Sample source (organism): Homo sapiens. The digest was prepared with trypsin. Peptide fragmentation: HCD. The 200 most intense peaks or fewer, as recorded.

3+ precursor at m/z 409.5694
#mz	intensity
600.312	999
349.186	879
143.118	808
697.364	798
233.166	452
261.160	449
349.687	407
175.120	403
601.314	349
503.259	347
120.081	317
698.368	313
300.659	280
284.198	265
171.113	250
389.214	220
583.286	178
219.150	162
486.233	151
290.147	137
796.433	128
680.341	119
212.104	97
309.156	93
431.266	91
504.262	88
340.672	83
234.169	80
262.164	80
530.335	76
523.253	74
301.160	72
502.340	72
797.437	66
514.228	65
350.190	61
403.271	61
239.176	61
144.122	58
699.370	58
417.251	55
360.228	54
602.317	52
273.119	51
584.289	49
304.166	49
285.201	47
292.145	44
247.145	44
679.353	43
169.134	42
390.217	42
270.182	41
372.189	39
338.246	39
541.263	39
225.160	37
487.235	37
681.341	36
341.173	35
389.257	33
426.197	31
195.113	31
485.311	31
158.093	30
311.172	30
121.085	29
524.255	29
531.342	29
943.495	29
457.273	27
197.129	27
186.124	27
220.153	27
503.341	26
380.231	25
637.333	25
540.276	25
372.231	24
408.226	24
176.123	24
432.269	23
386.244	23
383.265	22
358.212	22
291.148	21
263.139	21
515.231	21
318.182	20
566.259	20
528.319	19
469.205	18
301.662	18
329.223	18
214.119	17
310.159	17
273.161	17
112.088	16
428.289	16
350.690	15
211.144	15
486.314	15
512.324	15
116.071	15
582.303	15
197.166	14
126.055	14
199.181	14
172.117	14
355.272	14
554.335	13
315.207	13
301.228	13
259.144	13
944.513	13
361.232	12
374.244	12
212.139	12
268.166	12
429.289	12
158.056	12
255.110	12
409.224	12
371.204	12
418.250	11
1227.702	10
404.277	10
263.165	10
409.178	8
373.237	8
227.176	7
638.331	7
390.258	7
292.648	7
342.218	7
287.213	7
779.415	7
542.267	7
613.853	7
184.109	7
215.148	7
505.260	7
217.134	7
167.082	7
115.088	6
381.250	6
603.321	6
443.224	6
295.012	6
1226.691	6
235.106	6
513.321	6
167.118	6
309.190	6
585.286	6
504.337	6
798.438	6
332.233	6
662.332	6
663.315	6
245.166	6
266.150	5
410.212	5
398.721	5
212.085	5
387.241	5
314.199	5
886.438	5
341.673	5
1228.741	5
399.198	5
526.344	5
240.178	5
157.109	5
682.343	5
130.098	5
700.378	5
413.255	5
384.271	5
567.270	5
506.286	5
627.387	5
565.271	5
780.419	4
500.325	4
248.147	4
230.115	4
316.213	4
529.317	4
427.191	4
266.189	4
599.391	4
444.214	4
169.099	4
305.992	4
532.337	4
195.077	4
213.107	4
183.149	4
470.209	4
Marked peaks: 175.120 is y1 +R | 290.147 is y2 +D | 389.214 is y3 +V | 195.113 is y3++ | 503.259 is y4 +N | 600.312 is y5 +P | 300.659 is y5++ | 697.364 is y6 +P | 349.186 is y6++ | 796.433 is y7 +V | 398.721 is y7++ | 943.495 is y8 +F | 171.113 is b2 +GL | 284.198 is b3 +L | 431.266 is b4 +F | 530.335 is b5 +V | 627.387 is b6 +P | 157.109 is y1-H2O | 158.093 is y1-NH3 | 273.119 is y2-NH3 | 371.204 is y3-H2O | 372.189 is y3-NH3 | 486.233 is y4-NH3 | 582.303 is y5-H2O | 583.286 is y5-NH3 | 292.145 is y5-NH3++ | 679.353 is y6-H2O | 680.341 is y6-NH3 | 340.672 is y6-NH3++ | 266.189 is b3-H2O | 413.255 is b4-H2O | 512.324 is b5-H2O | 143.118 is a2 | 403.271 is a4 | 502.340 is a5 | 599.391 is a6 | 613.853 is precursor++ | 1226.691 is precursor | 169.134 is int VP-CO | 184.109 is int PN-CO | 186.124 is int NV-CO | 197.129 is int VP | 199.181 is int LL-CO | 212.104 is int PN | 214.119 is int NV | 219.150 is int FV-CO | 227.176 is int LL | 233.166 is int LF-CO | 247.145 is int FV | 261.160 is int LF | 309.156 is int PPN | 311.172 is int PNV | 360.228 is int LFV | 374.244 is int LLF | 408.226 is int VPPN | 426.197 is int PNVD | 523.253 is int PPNVD | 112.088 is imm R-NH3 | 120.081 is imm F | 121.085 is imm F 13C | 144.122 is a2 13C | 172.117 is b2 13C | 176.123 is y1 13C | 213.107 is int PN 13C | 220.153 is int FV-CO 13C | 234.169 is int LF-CO 13C | 248.147 is int FV 13C | 262.164 is int LF 13C | 263.165 is int LF 13C2 | 285.201 is b3 13C | 291.148 is y2 13C | 292.648 is y5-NH3++ 13C | 301.160 is y5++ 13C | 301.662 is y5++ 13C2 | 310.159 is int PPN 13C | 341.173 is y6-NH3++ 13C | 341.673 is y6-NH3++ 13C2 | 349.687 is y6++ 13C | 350.190 is y6++ 13C2 | 350.690 is y6++ 13C3 | 361.232 is int LFV 13C | 390.217 is y3 13C | 404.277 is a4 13C | 432.269 is b4 13C | 487.235 is y4-NH3 13C | 503.341 is a5 13C | 504.262 is y4 13C | 524.255 is int PPNVD 13C | 531.342 is b5 13C | 584.289 is y5-NH3 13C | 601.314 is y5 13C | 602.317 is y5 13C2 | 603.321 is y5 13C3 | 681.341 is y6-NH3 13C | 682.343 is y6-NH3 13C2 | 698.368 is y6 13C | 699.370 is y6 13C2 | 700.378 is y6 13C3 | 797.437 is y7 13C | 798.438 is y7 13C2
Peptide: GLLFVPPNVDR
How sure: very strong
Other candidates: n/a
PTMs: none; Calculated monoisotopic mass: 1225.6819 Da; Mass error: +3.6 ppm; Explained intensity: 89%; Bond coverage: 9 of 10; From protein: Leucine-rich repeat and fibronectin type-III domain-containing protein 4 (LRFN4, Q6PJG9); Residues: 38-48; Organism: Homo sapiens; Neutral mass: 1225.686 Da